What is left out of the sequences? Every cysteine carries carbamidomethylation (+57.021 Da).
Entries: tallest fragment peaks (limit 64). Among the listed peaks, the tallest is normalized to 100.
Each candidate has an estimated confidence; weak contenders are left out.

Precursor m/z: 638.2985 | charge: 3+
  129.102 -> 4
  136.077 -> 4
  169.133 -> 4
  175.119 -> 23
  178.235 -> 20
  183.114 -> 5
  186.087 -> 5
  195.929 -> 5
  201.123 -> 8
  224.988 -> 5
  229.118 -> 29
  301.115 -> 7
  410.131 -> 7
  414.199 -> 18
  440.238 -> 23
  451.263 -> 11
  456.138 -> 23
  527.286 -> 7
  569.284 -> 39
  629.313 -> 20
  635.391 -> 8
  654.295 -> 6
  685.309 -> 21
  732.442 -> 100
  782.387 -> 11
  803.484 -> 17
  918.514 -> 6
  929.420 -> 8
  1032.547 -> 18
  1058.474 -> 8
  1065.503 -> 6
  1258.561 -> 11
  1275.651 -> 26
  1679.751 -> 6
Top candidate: IDANIQEAEM(ox)NVEAGHR
Match probability: 0.99
Molecular formula: C77H125N25O30S | Monoisotopic mass: 1911.8745 Da | Precursor error: -0.4 ppm | Share of listed intensity explained: 37% | Measured neutral mass: 1911.874 Da
Labelled peaks: {"y1+": 175.119, "a2+": 201.123, "b2+": 229.118, "int(DAN)": 301.115, "b4+": 414.199, "y4+": 440.238, "b5+": 527.286, "y5+": 569.284, "y7+": 782.387, "y8+": 929.420, "y9+": 1058.474, "y11+": 1258.561}

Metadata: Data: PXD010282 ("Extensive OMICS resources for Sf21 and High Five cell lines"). Species listed for the study: Spodoptera frugiperda and Trichoplusia ni. Sample details: strain: High Five; material: cells; extract: tryptic peptides, high pH reversed-phase prefractionated; method: MaxQuant Andromeda peak list, HCD FTMS. Digestion: trypsin. The peak lists were processed by MaxQuant, which moves fragments of known charge to their 1+ m/z.